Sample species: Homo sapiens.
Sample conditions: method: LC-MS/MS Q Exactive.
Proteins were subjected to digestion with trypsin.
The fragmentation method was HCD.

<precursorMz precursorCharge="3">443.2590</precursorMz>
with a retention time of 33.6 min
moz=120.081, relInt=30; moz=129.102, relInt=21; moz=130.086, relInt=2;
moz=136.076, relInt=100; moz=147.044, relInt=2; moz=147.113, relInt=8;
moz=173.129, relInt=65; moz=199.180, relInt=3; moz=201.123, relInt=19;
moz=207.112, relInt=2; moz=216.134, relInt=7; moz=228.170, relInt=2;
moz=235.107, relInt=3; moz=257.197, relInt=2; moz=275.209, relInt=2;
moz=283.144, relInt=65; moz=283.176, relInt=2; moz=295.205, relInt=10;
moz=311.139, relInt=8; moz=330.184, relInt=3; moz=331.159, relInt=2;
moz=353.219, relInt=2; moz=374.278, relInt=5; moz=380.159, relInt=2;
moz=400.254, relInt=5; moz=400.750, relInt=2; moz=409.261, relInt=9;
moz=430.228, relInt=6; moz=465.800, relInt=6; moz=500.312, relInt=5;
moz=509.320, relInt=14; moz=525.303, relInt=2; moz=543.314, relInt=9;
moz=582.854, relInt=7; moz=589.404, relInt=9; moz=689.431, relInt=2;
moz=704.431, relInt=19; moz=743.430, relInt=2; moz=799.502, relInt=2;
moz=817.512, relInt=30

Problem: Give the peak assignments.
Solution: 147.11 (y(1) +K), 275.21 (y(2) +K), 374.28 (y(3) +V), 589.40 (y(5) +SK), 295.21 (y(5)++), 704.43 (y(6) +D), 817.51 (y(7) +I), 409.26 (y(7)++), 465.80 (y(8)++ +I), 509.32 (y(9)++ +S), 582.85 (y(10)++ +F), 311.14 (b(2) +YF), 129.10 (y(1)-H2O), 130.09 (y(1)-NH3), 257.20 (y(2)-H2O), 799.50 (y(7)-H2O), 400.25 (y(7)-H2O++), 400.75 (y(7)-NH3++), 500.31 (y(9)-H2O++), 380.16 (b(3)-H2O), 283.14 (a(2)), 173.13 (int SI-CO), 201.12 (int SI), 207.11 (int FS-CO), 216.13 (int SK), 228.17 (int KV), 235.11 (int FS), 331.16 (int DSK), 430.23 (int DSKV), 120.08 (imm F), 136.08 (imm Y)

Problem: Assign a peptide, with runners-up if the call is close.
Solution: YFSIIDSKVKK (0.99)